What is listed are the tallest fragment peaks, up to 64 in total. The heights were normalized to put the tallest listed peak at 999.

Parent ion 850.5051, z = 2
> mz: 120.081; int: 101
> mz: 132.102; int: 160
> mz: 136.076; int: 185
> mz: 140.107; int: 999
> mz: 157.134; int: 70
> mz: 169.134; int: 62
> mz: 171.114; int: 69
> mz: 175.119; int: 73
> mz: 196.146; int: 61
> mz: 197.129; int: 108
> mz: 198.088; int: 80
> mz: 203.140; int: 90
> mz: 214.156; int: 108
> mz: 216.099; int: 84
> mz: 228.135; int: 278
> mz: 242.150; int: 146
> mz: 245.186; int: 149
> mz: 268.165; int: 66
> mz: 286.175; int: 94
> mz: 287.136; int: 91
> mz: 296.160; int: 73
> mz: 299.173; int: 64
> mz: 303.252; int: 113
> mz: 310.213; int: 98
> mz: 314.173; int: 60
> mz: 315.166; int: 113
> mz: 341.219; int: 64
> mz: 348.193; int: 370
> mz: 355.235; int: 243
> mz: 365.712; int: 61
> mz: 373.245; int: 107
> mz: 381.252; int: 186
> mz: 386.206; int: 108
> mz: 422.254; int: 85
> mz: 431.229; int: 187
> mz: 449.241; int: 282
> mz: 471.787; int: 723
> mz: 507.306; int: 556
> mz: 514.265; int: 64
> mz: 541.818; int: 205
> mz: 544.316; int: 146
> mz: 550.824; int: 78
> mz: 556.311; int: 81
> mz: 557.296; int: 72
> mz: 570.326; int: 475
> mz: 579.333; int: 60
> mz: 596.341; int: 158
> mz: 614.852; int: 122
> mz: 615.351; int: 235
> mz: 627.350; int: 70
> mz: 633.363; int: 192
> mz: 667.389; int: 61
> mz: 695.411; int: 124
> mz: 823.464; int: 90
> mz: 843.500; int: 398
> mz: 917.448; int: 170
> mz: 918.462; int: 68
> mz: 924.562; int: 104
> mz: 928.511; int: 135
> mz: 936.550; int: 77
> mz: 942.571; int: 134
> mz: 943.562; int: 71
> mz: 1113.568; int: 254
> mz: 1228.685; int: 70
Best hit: YK(prop)TIAPLVASGAVQLI
Estimated probability: 85%
Alternative assignments: none
PTMs: propionylation on K2
Precursor error: +2.1 ppm
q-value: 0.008
From protein: DNA replication complex GINS protein SLD5 (GINS4, Q9BRT9)
Organism: Homo sapiens
Stretches of unproven order: Y1-K2, I4-A5, P6-L7
Marked peaks:
b8++ 471.787
b9++ 507.306
b11-H2O++ 570.326
b7+ 843.500
b2+ 348.193
b3+ 449.241
int(VQ) 228.135
y3-H2O+ 355.235
b5-H2O+ 615.351
b10-H2O++ 541.818
b5+ 633.363
b3-H2O+ 431.229
int(APLV) 381.252
Imm-Y 136.076
y1+ 132.102
y2+ 245.186
int(QL) 242.150
b4-H2O+ 544.316
b8+ 942.571
b12++ 614.852
int(VASG) 315.166
int(QL-CO) 214.156
y3+ 373.245
b8-H2O+ 924.562
int(PLV) 310.213
int(K(prop)T) 286.175
int(ASGA) 287.136
int(ASG) 216.099
int(ASG-H2O) 198.088
b10++ 550.824
int(VA) 171.114
int(K(prop)T-H2O) 268.165
int(AVQ) 299.173
int(VQL) 341.219
b11++ 579.333

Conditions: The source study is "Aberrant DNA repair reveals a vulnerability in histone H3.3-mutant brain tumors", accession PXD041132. The sample analysed here came from Homo sapiens. Sample conditions: strain: U2OS; material: cells (histone gel bands from total extract). The protease used was trypsin. Instrument: Q Exactive HF, HCD.